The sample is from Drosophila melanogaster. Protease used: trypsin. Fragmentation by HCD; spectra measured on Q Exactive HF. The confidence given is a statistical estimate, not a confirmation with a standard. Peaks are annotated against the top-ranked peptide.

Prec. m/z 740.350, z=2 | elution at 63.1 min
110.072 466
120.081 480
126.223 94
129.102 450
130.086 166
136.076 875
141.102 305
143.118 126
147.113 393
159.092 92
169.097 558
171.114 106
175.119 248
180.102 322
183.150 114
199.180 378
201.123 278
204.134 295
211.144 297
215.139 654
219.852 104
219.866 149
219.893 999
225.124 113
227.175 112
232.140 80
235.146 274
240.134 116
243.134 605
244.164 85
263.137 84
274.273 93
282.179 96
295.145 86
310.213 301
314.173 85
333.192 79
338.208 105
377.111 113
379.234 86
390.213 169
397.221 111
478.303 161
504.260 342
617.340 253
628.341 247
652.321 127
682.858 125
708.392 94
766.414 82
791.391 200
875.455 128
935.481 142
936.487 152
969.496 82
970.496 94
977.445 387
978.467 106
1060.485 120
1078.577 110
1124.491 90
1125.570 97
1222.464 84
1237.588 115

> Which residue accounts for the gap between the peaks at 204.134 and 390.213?
The distance between the peaks is 186.079, which fits the residue mass of tryptophan (W), 186.079.

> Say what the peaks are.
147.113: y1 | 204.134: y2 | 390.213: y3 | 504.260: y4 | 617.340: y5 | 977.445: y8 | 1124.491: y9 | 1237.588: y10 | 243.134: b2 | 129.102: y1-18 | 130.086: y1-17 | 1060.485: y9-64 | 225.124: b2-18 | 338.208: b3-18 | 215.139: a2 | 377.111: int M[Oxidation]ND | 159.092: imm. W

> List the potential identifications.
ELIM[Oxidation]NDMLNWGK (98%)